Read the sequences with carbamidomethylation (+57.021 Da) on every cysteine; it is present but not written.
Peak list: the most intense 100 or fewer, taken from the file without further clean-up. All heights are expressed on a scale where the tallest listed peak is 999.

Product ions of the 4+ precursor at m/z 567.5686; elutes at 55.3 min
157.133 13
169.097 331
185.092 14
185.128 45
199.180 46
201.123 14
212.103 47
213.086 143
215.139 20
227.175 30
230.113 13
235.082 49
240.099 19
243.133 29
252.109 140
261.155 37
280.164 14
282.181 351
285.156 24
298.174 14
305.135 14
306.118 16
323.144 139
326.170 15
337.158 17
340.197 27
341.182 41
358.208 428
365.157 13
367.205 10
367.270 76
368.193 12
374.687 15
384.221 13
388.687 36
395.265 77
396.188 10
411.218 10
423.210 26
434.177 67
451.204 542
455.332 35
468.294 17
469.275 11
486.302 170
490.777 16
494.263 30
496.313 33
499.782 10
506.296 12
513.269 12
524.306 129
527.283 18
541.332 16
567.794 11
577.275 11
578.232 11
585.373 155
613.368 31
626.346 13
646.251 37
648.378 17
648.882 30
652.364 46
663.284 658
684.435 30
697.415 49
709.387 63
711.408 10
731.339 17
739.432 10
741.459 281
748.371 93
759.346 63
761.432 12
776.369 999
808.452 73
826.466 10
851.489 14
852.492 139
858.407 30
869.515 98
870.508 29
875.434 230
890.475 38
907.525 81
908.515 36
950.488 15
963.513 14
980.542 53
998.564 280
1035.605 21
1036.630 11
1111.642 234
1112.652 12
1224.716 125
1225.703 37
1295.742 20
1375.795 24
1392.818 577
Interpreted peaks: [(261.155, "y2 +NK"), (358.208, "y3 +P"), (486.302, "y4 +K"), (585.373, "y5 +V"), (684.435, "y6 +V"), (741.459, "y7 +G"), (869.515, "y8 +Q"), (998.564, "y9 +E"), (499.782, "y9++"), (1111.642, "y10 +L"), (1224.716, "y11 +L"), (648.378, "y12++ +A"), (1392.818, "y13 +P"), (252.109, "b2 +NH"), (323.144, "b3 +A"), (451.204, "b4 +Q"), (663.284, "b6 +PD"), (776.369, "b7 +I"), (388.687, "b7++"), (875.434, "b8 +V"), (340.197, "y3-H2O"), (341.182, "y3-NH3"), (468.294, "y4-H2O"), (469.275, "y4-NH3"), (852.492, "y8-NH3"), (980.542, "y9-H2O"), (490.777, "y9-H2O++"), (1375.795, "y13-NH3"), (851.489, "y16-H2O++"), (235.082, "b2-NH3"), (305.135, "b3-H2O"), (306.118, "b3-NH3"), (434.177, "b4-NH3"), (646.251, "b6-NH3"), (759.346, "b7-NH3"), (858.407, "b8-NH3"), (626.346, "b12-H2O++"), (423.210, "a4"), (748.371, "a7"), (157.133, "int. AL-CO"), (169.097, "int. PA"), (185.092, "int. PD-CO"), (185.128, "int. AL"), (199.180, "int. LL-CO"), (212.103, "int. PN"), (213.086, "int. PD"), (215.139, "int. LE-CO"), (227.175, "int. LL"), (243.133, "int. LE"), (282.181, "int. PAL"), (285.156, "int. QGV"), (326.170, "int. PDI"), (337.158, "int. HAQ"), (384.221, "int. QGVV"), (395.265, "int. PALL"), (524.306, "int. PALLE"), (652.364, "int. PALLEQ"), (1112.652, "y10 iso1")]
Best match: NHAQPDIVPALLEQGVVKPNK - very strong, 99%
Modifications: none
Calculated monoisotopic mass: 2266.2434 Da
Precursor error: +0.8 ppm
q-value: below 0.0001
Protein match: Enoyl reductase (ER) domain-containing protein (SMACR_00250, A0A8S9A423)
Order not shown by the fragments: N1-H2, P5-D6, N20-K21

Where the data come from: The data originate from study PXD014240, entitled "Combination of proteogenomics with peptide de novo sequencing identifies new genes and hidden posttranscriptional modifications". The sample was sourced from Sordaria macrospora. Experimental condition: strain: R19027 (wild type); genotype: wild type; genome: PRJNA391581; material: mycelium; time: 7 days; medium: BMM liquid medium; method: trypsin digestion, pH 8. Digest: trypsin.